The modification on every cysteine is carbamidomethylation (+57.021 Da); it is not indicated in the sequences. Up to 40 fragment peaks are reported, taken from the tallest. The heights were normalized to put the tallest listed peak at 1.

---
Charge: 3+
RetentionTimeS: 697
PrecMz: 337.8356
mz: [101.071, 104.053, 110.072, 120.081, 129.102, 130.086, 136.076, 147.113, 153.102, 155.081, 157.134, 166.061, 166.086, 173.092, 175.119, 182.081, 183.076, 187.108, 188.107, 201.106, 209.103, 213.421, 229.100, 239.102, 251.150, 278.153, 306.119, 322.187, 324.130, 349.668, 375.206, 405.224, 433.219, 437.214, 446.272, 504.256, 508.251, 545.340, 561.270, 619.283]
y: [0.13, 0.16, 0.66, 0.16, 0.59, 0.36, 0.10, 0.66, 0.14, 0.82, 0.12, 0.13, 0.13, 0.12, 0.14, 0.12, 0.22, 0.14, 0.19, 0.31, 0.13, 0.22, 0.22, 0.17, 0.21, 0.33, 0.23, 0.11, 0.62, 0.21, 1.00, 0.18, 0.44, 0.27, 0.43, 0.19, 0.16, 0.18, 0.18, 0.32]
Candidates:
1. EAIHADPMK, 99%
Modified residues: none
Molecular formula: C43H70N12O14S
Mass error: -0.5 ppm
Share of listed intensity explained: 67%
Organism: Legionella pneumophila
Neutral mass: 1010.485 Da
Cleavage: one end was not made by the enzyme
Order taken from the database: E1-I3, A5-D6
What each peak is:
104.05	imm. M
110.07	imm. H
129.10	y1-H2O
130.09	y1-NH3
147.11	y1
173.09	a2
183.08	b2-H2O
188.11	y3++
201.11	internal PM-CO
209.10	internal HA
229.10	internal PM
251.15	internal IH
278.15	y2
322.19	internal AIH
324.13	internal HAD
349.67	y6++
375.21	y3
433.22	b4-H2O
437.21	internal IHAD
504.26	b5-H2O
561.27	y5
619.28	b6-H2O

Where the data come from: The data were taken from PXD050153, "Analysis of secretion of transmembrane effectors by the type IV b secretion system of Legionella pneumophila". Sample from Legionella pneumophila. The peptides result from digestion with trypsin. Precursors were fragmented using HCD; instrument: Q Exactive.